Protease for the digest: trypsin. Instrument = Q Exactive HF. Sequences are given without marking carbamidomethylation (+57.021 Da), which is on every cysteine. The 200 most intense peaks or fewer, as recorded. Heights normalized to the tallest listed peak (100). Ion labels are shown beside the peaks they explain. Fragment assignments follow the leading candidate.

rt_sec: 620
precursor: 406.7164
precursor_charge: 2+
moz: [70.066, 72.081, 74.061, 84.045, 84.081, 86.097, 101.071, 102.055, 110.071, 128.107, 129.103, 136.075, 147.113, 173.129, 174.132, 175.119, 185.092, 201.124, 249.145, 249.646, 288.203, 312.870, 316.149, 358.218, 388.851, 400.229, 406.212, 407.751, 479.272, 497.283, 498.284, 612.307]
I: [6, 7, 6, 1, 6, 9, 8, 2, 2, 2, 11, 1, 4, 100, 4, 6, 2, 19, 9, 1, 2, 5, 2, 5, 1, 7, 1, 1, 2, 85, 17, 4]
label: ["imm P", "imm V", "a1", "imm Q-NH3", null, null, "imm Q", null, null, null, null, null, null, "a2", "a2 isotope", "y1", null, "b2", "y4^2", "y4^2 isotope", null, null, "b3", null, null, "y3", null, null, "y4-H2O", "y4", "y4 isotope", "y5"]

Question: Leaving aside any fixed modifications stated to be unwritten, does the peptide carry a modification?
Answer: No.

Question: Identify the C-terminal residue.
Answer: Residue: arginine (R).

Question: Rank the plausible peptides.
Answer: TVDPPQR
Certainty: fairly confident, 95%

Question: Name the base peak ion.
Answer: m/z 173.129 is assigned as a2, that is, the first 2 residues (TV), charge 1+, minus CO.

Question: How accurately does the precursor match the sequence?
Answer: Theoretical m/z = 406.7167, thus error = -0.7 ppm.

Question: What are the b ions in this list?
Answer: b2 and b3.

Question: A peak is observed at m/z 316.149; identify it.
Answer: Identity of m/z 316.149: b3 - the first 3 residues (TVD), charge 1+.